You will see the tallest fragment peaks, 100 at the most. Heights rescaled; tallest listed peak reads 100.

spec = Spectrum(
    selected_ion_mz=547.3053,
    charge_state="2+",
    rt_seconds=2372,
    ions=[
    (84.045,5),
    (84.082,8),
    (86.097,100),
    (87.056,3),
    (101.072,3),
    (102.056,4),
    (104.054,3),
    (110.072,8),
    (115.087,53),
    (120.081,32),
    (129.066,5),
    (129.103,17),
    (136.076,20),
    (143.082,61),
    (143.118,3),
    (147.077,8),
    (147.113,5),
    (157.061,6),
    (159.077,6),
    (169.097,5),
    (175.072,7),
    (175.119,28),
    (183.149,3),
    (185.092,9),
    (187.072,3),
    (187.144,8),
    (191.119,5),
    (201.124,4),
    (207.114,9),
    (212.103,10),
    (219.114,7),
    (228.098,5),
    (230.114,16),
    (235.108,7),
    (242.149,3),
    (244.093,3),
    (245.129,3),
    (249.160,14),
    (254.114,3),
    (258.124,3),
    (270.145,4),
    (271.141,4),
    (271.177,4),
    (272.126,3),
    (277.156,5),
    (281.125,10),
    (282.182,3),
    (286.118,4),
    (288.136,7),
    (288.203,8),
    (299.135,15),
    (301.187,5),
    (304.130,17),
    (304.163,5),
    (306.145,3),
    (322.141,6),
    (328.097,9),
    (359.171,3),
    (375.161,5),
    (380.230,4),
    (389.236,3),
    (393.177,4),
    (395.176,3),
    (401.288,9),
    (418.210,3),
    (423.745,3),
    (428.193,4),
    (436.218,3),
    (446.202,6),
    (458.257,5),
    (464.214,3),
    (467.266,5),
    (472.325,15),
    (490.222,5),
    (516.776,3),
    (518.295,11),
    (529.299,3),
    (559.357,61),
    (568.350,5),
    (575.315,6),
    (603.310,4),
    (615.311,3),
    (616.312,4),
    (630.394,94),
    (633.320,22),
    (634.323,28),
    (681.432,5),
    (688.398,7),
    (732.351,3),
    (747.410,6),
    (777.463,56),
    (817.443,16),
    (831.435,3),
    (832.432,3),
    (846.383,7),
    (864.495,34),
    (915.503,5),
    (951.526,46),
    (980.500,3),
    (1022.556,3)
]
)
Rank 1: AASSFASAIIR
How sure: 0.99
Runners-up: none in contention
Theoretical neutral mass: 1092.5928 Da | Intensity explained: 67% | Residues whose order the peaks leave open: none
Peak labels: imm L/I (86.097), a2+ (115.087), imm F (120.081), b2+ (143.082), SS-CO internal (147.077), SS-H2O internal (157.061), AS internal (159.077), SS internal (175.072), y1+ (175.119), FA-CO internal (191.119), SF-CO internal (207.114), b3-H2O+ (212.103), FA internal (219.114), b3+ (230.114), SF internal (235.108), y2-NH3+ (271.177), SFA-H2O internal (288.136), y2+ (288.203), b4-H2O+ (299.135), SSF-H2O internal (304.130), SFA internal (306.145), SSF internal (322.141), y7-H2O++ (380.230), y7++ (389.236), ASSF internal (393.177), y3+ (401.288), y8-H2O++ (423.745), a5+ (436.218), b5-H2O+ (446.202), b5+ (464.214), y9-H2O++ (467.266), y4+ (472.325), y5+ (559.357), y6+ (630.394), y7+ (777.463), y8+ (864.495), y9+ (951.526), y10+ (1022.556)

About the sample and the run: The sample originates from Photorhabdus laumondii. Digestion was done with trypsin. Note that the instrument was Q Exactive.